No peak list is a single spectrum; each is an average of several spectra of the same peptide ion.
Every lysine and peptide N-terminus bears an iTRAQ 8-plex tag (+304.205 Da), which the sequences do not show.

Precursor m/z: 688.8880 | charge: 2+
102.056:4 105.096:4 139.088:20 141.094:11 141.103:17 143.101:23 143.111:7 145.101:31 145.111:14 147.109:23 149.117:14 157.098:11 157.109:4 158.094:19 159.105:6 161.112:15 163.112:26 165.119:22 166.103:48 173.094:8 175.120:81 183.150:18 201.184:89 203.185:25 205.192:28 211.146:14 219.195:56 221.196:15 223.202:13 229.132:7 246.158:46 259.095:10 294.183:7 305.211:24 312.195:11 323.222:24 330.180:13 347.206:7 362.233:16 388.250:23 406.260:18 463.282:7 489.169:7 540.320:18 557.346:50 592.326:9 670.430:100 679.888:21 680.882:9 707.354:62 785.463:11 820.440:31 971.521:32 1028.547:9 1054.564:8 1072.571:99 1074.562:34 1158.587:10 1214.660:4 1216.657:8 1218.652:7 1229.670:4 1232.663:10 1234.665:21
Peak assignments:
- 670.430: y6
- 175.120: y1
- 707.354: b4
- 557.346: y5
- 246.158: y2
- 971.521: y9
- 820.440: b5
- 305.211: whole tag
- 679.888: prec-18^2
- 158.094: y1-17
- 406.260: b1
- 540.320: y5-17
- 330.180: y3-17
- 785.463: y7
- 312.195: int PIT
- 592.326: b3
- 347.206: y3
- 229.132: y2-17
- 294.183: int PIT-18
- 463.282: b2
- 157.109: y1-18
- 102.056: Imm-E
Leading candidate: TGEDIPITAR (confident, 99%)
PTMs: only the fixed ones | Molecular formula: C52[13C]7H101N16[15N]O20 | Protein match: Integration host factor subunit alpha (ihfA, P0A6X7) | Stretches of unproven order: P6-I7

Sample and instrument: Organism(s): Escherichia coli. Note that fragmentation was by HCD.